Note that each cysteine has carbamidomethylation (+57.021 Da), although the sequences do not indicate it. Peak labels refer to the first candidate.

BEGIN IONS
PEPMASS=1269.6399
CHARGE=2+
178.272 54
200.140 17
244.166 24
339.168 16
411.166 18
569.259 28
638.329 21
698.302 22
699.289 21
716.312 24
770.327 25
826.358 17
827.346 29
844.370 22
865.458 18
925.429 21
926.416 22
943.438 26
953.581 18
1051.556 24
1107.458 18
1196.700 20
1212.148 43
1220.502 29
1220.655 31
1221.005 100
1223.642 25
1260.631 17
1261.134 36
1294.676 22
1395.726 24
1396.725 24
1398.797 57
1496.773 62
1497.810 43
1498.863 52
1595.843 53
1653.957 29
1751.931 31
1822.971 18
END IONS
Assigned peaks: 200.14: a2, 244.17: y2, 339.17: b3-H2O, 411.17: y3, 569.26: b5-H2O, 638.33: y5, 698.30: b6-H2O, 699.29: b6-NH3, 716.31: b6, 770.33: b7-NH3, 826.36: b8-H2O, 827.35: b8-NH3, 844.37: b8, 865.46: y7, 925.43: b9-H2O, 926.42: b9-NH3, 943.44: b9, 953.58: y9-H3PO4, 1051.56: y9, 1196.70: y12-H3PO4, 1220.66: prec-H3PO4^2+, 1223.64: y11, 1260.63: prec-H2O^2+, 1261.13: prec-NH3^2+, 1294.68: y12, 1395.73: y13, 1396.73: y13 13C, 1398.80: y14-H3PO4, 1496.77: y14, 1595.84: y15, 1653.96: y17-H3PO4, 1751.93: y17, 1822.97: y18
Best match: QVETEEAGVVTTATASVNLKVS[Phospho]PK
P(correct): 99%
Next best: -
PTMs: phosphorylation on S22
Formula: C105H181N28O42P
Calculated mass: 2537.2626 Da
Error: +1.1 ppm
Matched intensity: 72%
Bonds covered: 13 of 23

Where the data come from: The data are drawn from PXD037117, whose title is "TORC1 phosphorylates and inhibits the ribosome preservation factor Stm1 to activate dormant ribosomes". Organisms in this study: Saccharomyces cerevisiae and Homo sapiens. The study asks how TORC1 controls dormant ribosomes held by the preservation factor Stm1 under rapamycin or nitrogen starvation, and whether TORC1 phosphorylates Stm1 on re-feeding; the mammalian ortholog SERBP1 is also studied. Recorded for this sample: extract: phosphopeptides (Fe(III)-IMAC enrichment). Acquired on Orbitrap Fusion Lumos.